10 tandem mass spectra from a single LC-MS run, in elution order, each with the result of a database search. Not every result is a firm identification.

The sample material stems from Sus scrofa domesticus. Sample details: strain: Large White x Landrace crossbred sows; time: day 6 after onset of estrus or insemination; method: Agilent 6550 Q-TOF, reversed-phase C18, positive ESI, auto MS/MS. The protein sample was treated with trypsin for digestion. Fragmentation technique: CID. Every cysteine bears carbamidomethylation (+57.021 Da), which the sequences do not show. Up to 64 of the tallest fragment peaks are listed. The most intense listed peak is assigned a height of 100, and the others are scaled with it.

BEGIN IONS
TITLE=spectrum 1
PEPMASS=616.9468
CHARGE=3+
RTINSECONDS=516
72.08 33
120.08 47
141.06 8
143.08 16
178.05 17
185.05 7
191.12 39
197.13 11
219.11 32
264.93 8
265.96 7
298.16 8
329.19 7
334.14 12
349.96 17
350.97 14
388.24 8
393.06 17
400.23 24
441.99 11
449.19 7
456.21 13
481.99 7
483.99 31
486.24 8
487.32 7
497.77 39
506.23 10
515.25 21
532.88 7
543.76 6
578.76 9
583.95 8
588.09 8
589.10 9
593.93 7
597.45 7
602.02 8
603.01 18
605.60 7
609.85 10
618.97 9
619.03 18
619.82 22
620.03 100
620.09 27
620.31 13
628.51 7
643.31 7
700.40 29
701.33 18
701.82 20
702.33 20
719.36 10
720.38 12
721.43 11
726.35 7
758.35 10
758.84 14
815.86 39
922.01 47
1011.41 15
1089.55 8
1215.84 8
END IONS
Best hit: AFDNPAM[Oxidation]DKEAQDGAPR, fairly confident, 90%
Mods: oxidation on M7
Calculated monoisotopic mass: 1847.8108 Da
What each peak is: 120.08 F immonium; 191.12 a2+; 219.11 b2+; 334.14 b3+; 400.23 y4+; 515.25 y5+; 543.76 y10++; 643.31 y6+; 701.33 y13++; 758.35 y14++; 815.86 y15++

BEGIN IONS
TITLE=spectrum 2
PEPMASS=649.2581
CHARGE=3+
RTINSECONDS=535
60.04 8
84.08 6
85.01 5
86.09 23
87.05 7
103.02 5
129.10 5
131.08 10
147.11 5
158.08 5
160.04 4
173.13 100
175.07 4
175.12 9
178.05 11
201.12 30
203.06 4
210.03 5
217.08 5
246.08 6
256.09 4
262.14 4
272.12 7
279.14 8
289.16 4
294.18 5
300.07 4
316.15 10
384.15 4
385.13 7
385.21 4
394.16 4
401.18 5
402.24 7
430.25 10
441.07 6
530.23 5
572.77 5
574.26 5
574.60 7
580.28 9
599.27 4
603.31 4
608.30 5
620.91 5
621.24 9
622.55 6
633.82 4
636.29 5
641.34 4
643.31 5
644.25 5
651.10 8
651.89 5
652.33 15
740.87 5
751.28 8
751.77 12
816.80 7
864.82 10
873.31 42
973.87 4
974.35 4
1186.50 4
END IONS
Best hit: SLDECCHSEDSTACFK, fairly confident, 90%
Mods: only the fixed ones
Calculated monoisotopic mass: 1944.7288 Da
What each peak is: 60.04 S immonium; 84.08 K-NH3 immonium; 86.09 L/I immonium; 129.10 y1-H2O+; 173.13 a2+; 201.12 b2+; 294.18 y2+; 316.15 b3+; 385.13 CHS internal; 751.28 y12++; 751.77 y12++ 13C; 873.31 y14++

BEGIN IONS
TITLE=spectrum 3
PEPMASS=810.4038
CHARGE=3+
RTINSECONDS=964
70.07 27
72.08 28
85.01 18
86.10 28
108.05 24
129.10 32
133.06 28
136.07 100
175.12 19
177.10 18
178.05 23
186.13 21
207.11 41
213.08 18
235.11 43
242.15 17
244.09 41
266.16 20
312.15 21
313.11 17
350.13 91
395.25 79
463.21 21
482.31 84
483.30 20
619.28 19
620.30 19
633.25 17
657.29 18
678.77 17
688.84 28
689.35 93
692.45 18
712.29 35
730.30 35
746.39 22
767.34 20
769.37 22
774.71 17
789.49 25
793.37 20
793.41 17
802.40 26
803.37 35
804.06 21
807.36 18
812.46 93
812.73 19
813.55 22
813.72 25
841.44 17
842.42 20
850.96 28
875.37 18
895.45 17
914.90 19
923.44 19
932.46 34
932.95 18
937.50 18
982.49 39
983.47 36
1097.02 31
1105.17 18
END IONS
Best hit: AEAAGDSQPPAVSEGADSPPLPPLR, tentative, 60%
What each peak is: 70.07 P immonium; 72.08 V immonium; 86.10 L/I immonium; 175.12 y1+; 244.09 AGD internal; 395.25 y7++; 482.31 y4+; 692.45 y6+; 712.29 b8-H2O+; 730.30 b8+; 789.49 y7+; 793.41 y16-NH3++; 841.44 y17-H2O++

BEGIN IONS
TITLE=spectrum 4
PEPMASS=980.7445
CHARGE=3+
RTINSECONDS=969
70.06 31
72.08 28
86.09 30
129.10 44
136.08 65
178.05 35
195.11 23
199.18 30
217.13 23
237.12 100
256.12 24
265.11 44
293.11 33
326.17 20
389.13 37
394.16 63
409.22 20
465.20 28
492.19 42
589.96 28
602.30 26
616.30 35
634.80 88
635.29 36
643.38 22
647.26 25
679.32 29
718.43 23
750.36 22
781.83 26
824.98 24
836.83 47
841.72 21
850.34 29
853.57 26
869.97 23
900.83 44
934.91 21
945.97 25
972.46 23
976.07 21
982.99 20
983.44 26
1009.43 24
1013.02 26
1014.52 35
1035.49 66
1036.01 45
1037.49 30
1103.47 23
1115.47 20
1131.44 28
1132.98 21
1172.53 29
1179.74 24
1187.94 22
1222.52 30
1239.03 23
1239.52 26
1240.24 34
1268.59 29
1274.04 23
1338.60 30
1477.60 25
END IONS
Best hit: TYEATLEDCCAKDDPPACYATVFDK, fairly confident, 90%
Mods: only the fixed ones
Calculated monoisotopic mass: 2939.2300 Da
What each peak is: 70.06 P immonium; 72.08 V immonium; 86.09 L/I immonium; 129.10 y1-H2O+; 136.08 Y immonium; 237.12 a2+; 265.11 b2+; 394.16 b3+; 409.22 y3+; 465.20 b4+; 492.19 PACY internal; 634.80 y11++; 679.32 b6+; 836.83 b14++; 1009.43 y17++; 1131.44 y19++; 1268.59 y11+; 1274.04 y22++

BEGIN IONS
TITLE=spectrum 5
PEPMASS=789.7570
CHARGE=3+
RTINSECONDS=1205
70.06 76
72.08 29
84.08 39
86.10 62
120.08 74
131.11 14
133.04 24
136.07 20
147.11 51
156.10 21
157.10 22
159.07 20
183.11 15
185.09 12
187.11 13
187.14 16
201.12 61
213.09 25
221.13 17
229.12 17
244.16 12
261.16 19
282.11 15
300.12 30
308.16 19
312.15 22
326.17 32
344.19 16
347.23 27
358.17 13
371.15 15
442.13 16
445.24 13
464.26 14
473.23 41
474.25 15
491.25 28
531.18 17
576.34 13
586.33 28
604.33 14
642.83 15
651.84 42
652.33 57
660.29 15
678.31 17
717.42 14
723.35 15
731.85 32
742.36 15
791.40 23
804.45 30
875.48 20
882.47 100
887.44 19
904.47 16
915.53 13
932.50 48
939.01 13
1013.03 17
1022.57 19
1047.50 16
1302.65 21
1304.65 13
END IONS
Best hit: ETLFLPVSTEEVPPRPPSFPK, fairly confident, 90%
Mods: none
Calculated monoisotopic mass: 2366.2522 Da
Protein: Solute carrier family 15 member 2 (SLC15A2, A0A4X1TBF2)
Species: Sus scrofa
What each peak is: 70.06 P immonium; 72.08 V immonium; 84.08 K-NH3 immonium; 86.10 L/I immonium; 120.08 F immonium; 147.11 y1+; 213.09 b2-H2O+; 244.16 y2+; 326.17 b3-H2O+; 344.19 b3+; 473.23 b4-H2O+; 491.25 b4+; 576.34 a5+; 586.33 b5-H2O+; 604.33 b5+; 882.47 y16++; 939.01 y17++; 1022.57 y9+

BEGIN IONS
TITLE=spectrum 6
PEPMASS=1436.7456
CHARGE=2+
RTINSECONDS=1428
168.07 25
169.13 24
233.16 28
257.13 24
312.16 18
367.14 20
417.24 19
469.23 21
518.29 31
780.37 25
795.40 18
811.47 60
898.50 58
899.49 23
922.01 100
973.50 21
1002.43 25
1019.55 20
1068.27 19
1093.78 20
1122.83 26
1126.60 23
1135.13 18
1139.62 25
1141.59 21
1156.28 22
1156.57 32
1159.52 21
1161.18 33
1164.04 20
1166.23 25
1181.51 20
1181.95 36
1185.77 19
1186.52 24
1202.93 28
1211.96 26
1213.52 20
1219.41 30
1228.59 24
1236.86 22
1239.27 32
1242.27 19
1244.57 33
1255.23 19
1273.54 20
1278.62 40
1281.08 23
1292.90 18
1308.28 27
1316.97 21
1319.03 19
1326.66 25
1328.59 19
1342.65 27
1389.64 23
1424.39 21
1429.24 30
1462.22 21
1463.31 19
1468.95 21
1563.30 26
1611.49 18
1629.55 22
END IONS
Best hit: EPLFEPVTSLDSFGNLEVSPPVTVNGK, tentative, 60%
What each peak is: 417.24 y4+; 469.23 b4-H2O+; 518.29 y5+; 1126.60 y11+; 1228.59 b11+

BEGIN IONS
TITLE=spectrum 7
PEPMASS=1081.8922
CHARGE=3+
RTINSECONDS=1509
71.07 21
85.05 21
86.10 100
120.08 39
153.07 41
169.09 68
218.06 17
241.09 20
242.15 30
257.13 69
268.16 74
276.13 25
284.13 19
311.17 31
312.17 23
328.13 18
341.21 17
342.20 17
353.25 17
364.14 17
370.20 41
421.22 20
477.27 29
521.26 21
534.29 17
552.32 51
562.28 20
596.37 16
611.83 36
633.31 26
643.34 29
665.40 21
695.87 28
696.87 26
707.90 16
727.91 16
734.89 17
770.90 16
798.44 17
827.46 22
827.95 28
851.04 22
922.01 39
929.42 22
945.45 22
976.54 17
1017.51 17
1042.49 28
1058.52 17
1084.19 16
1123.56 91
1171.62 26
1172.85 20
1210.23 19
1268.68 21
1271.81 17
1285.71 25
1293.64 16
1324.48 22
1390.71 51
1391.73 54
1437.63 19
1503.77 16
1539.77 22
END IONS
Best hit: FQVNNDNLLLLQQISLPAVPGEYSITATGK, fairly confident, 90%
Mods: none
Calculated monoisotopic mass: 3242.7187 Da
What each peak is: 86.10 L/I immonium; 120.08 F immonium; 268.16 PAV internal; 276.13 b2+; 477.27 y5+; 562.28 y11++; 611.83 y12++; 695.87 y14++; 945.45 b8+; 1058.52 b9+; 1123.56 y11+; 1171.62 b10+; 1390.71 y14+; 1391.73 y14+ 13C

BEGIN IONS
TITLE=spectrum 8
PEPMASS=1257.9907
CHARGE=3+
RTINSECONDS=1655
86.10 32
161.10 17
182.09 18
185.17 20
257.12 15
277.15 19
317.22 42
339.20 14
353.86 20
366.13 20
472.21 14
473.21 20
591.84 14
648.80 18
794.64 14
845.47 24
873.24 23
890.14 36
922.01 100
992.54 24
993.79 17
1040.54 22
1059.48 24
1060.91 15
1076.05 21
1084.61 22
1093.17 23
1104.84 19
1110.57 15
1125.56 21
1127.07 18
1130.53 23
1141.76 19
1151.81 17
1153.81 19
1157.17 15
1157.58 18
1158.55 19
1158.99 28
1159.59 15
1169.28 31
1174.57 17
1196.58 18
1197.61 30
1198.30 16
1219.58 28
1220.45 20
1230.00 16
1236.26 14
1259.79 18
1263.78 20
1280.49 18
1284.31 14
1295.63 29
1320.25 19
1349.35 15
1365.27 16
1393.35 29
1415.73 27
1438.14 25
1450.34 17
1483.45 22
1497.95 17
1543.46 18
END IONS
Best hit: MIQTPDADLDVTNIIQAEEPAALATSAFDLNSVLGK, tentative, 60%
What each peak is: 86.10 L/I immonium; 317.22 y3+; 845.47 y8+; 992.54 y9+

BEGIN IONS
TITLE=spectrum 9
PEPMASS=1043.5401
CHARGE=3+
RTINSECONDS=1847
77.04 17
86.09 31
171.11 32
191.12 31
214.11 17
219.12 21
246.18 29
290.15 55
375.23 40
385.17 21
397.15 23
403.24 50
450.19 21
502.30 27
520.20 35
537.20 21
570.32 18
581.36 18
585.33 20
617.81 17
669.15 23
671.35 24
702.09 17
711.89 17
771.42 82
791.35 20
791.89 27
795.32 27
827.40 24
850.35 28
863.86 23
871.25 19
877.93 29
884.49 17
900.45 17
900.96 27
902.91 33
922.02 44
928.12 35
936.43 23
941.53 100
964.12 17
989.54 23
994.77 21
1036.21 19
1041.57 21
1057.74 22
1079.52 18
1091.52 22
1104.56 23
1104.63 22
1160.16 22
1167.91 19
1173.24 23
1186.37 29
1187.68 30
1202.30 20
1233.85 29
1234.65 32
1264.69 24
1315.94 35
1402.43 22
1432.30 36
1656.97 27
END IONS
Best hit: AFALVSQAYTSIVADDFAAFVGLPVEEAVK, fairly confident, 90%
Mods: none
Calculated monoisotopic mass: 3127.6118 Da
What each peak is: 86.09 L/I immonium; 191.12 a2+; 219.12 b2+; 246.18 y2+; 290.15 b3+; 403.24 b4+; 502.30 b5+; 585.33 y11-H2O++; 771.42 y7+; 941.53 y9+; 1187.68 y11+; 1234.65 b12-H2O+

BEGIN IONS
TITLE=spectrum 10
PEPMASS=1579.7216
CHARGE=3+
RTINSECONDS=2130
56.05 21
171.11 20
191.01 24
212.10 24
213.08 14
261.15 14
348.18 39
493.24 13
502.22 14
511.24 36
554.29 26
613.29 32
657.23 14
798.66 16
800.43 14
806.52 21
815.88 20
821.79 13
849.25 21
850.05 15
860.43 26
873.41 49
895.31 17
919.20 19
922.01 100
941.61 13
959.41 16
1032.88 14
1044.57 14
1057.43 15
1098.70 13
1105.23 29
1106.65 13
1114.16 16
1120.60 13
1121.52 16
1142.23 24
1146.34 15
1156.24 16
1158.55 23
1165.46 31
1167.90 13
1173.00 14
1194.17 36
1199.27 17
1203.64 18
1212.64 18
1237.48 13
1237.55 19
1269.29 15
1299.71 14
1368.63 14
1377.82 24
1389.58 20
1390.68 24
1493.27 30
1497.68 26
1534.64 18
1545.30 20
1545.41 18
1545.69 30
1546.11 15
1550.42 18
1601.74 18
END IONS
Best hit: [Acetyl]-PEETQTQDQPM[Oxidation]EEEEVETFAFQAEIAQLMSLIINTFYSNK, doubtful, 25%; [Acetyl]-PEETQTQDQPMEEEEVETFAFQAEIAQLM[Oxidation]SLIINTFYSNK, doubtful, 20%; PEETQTQDQPM[Oxidation]EEEEVETFAFQAEIAQLMSLIINTFYSNK[Acetyl], doubtful, 15%
Same sequence; the site is what is uncertain.
What each peak is (first sequence): 261.15 y2+; 348.18 y3+; 493.24 y4-H2O+; 511.24 y4+; 873.41 y7+; 1212.64 y10+; 1299.71 y11+